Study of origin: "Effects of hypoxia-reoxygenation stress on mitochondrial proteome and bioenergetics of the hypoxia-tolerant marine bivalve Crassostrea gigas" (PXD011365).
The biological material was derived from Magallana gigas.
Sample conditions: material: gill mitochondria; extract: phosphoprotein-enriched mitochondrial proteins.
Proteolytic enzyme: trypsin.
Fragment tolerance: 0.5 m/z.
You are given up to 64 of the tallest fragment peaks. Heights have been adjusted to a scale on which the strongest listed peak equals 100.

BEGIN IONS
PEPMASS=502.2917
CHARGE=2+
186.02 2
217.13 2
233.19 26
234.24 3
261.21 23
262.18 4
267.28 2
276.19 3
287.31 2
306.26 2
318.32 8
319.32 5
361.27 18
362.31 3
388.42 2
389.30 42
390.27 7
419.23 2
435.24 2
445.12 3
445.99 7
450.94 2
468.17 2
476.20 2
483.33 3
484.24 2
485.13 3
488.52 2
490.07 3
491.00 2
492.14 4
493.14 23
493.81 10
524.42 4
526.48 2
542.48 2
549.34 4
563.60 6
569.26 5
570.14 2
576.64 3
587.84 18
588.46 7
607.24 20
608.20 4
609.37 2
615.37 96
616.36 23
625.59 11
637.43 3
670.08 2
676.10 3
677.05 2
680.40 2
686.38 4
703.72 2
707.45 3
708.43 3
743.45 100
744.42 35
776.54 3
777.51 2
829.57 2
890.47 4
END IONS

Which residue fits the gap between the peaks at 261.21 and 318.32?
Between the peaks lies a gap of 57.11, matching glycine (G), for which the residue mass is 57.02.

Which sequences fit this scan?
- LFGAPVLMR (prob. 0.99)

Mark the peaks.
y2 +MR = 306.26; y3 +L = 419.23; y5 +PV = 615.37; y6 +A = 686.38; y7 +G = 743.45; y8 +F = 890.47; b2 +LF = 261.21; b3 +G = 318.32; b4 +A = 389.30; b7-H2O = 680.40; a2 = 233.19; a4 = 361.27; p-H2O^2 = 493.14; b4 isotope = 390.27; y5 isotope = 616.36; y7 isotope = 744.42

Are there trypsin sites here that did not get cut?
None present.

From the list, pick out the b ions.
b2, b3 and b4.

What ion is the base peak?
At m/z 743.45 the ion is y7, which denotes the last 7 residues (GAPVLMR), charge 1+.

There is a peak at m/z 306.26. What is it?
For m/z 306.26, the assignment is y2: the last 2 residues (MR), charge 1+.